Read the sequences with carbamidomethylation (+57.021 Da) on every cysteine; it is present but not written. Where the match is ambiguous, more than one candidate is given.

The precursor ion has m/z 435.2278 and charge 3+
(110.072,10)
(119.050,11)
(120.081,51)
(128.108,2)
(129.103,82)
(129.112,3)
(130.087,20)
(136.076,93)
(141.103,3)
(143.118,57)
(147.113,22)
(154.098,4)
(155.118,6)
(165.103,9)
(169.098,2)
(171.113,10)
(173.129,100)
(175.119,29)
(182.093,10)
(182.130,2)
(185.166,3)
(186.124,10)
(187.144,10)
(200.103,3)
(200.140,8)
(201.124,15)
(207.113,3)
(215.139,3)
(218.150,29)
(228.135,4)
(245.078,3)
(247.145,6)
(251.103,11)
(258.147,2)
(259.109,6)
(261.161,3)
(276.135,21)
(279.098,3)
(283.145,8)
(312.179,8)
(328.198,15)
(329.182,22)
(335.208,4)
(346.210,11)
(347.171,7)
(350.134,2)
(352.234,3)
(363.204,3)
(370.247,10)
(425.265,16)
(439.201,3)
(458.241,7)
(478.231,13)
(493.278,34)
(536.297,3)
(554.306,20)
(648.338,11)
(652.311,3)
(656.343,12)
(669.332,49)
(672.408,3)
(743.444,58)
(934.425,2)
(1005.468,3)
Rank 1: (ac)-KKAYDYFQAK (confident)
PTMs: acetylation on the N-terminus
Chemical formula: C62H90N14O17
Share of listed intensity explained: 58%
Bond coverage: 8 of 9
Measured neutral mass: 1302.662 Da
Annotated peaks: Y immonium at 136.076 | y1-18 at 129.103 | a1 at 143.118 | F immonium at 120.081 | y4 at 493.278 | y2 at 218.150 | y1 at 147.113 | y3-17 at 329.182 | int. FQ at 276.135 | y1-17 at 130.087 | y3-18 at 328.198 | y2-17 at 201.124 | int. KAYD at 478.231 | y5 at 656.343 | int. YD-28 at 251.103 | y3 at 346.210 | b5 at 648.338 | b1 at 171.113 | b3 at 370.247 | y2-18 at 200.140 | int. FQA at 347.171 | y4(2+) at 247.145 | b3-18 at 352.234 | int. YFQ at 439.201 | int. KAY at 363.204 | int. QA at 200.103 | y8 at 1005.468 | int. YD at 279.098 | b2-18(2+) at 141.103 | int. AYD at 350.134 | y7 at 934.425

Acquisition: Species sampled: Homo sapiens. Which fragmentation method? HCD.